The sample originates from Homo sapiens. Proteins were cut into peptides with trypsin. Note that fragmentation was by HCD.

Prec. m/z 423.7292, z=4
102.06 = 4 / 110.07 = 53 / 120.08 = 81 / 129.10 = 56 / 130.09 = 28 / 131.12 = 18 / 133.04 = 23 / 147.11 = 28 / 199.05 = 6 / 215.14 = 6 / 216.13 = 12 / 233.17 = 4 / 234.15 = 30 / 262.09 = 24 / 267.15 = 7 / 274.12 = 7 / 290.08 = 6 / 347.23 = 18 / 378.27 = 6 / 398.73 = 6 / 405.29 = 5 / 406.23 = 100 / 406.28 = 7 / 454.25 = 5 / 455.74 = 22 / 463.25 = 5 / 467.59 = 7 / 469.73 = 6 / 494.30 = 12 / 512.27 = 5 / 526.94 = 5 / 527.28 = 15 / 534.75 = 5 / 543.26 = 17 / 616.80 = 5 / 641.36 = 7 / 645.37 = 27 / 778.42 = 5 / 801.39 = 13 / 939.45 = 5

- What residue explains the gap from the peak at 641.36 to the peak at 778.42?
  Spacing 137.06 -> histidine (H), residue mass 137.06.

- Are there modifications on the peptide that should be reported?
  Yes, it bears carbamidomethylation on C2.

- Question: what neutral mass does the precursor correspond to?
  The expression (m/z − 1.00728) × 4 evaluates to 1690.888 Da.

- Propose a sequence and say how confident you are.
  LC[+57.0215]EIERIHFFLSK
Estimated probability: 99%

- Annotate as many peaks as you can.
  immonium E (102.06) | immonium H (110.07) | immonium F (120.08) | y1-H2O+ (129.10) | y1-NH3+ (130.09) | immonium C(cam) (133.04) | y1+ (147.11) | y2-H2O+ (216.13) | y2+ (234.15) | int. C[+57.0215]E-CO (262.09) | b2+ (274.12) | int. C[+57.0215]E (290.08) | y3+ (347.23) | y4+ (494.30) | y12+++ (526.94) | y5+ (641.36) | y10++ (645.37) | y6+ (778.42) | b6+ (801.39)

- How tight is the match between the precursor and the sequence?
  The theoretical m/z is 423.7289, which gives an error of +0.7 ppm.

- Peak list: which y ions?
  y1, y2, y3, y4, y5, y6, y10 and y12.

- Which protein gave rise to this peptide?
  Protein DEK (DEK, P35659), residues 88 to 100.